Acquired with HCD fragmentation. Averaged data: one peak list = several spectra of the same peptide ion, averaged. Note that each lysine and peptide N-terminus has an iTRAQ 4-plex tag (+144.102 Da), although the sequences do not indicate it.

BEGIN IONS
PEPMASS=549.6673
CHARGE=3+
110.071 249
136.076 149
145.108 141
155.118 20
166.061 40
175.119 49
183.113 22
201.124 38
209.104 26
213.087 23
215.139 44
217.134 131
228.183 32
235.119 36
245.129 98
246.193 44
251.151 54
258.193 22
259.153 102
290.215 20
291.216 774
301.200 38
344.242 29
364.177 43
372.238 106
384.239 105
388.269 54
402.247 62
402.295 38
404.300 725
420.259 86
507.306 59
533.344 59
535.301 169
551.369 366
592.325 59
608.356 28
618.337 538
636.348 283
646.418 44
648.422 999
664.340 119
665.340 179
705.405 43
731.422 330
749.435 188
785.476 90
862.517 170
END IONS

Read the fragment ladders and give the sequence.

For precursor m/z 549.6673 and charge 3+: neutral mass 1645.980 Da.

With water plus a proton (19.018) as the starting point, the y ladder from the C-terminus reads:
y1 291.216: +272.198 = K(+144.10)
y2 404.300: +113.084 = L/I
y3 551.369: +147.069 = F
y4 648.422: +97.053 = P
y5 785.476: +137.054 = H
From the last y ion to the whole peptide (MH+): 861.51 = a stretch of undetermined residues

Reading from the N-terminal end, the b series starts at a proton (1.007):
b1 259.153: +258.146 = N with the terminal +144.10
b2 372.238: +113.085 = L/I
b3 535.301: +163.063 = Y
b4 636.348: +101.047 = T
b5 749.435: +113.087 = L/I
b6 862.517: +113.082 = L/I

Sequence matched: NIYTILHPFIK (theoretical mass 1645.980 Da). The steps do not tell L from I, so the letters chosen there are not shown by the ladders.

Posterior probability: 99%
Assignments: immonium H = 110.071, immonium Y = 136.076, cleaved tag = 145.108, int(TI) = 215.139, int(PF-CO) = 217.134, int(HP) = 235.119, int(PF) = 245.129, int(LH) = 251.151, b1 = 259.153, y1 = 291.216, a2 = 344.242, b2 = 372.238, y2 = 404.300, a3 = 507.306, b3 = 535.301, y3 = 551.369, a4 = 608.356, b4-H2O = 618.337, b4 = 636.348, y4 = 648.422, b5-H2O = 731.422, b5 = 749.435, y5 = 785.476, b6 = 862.517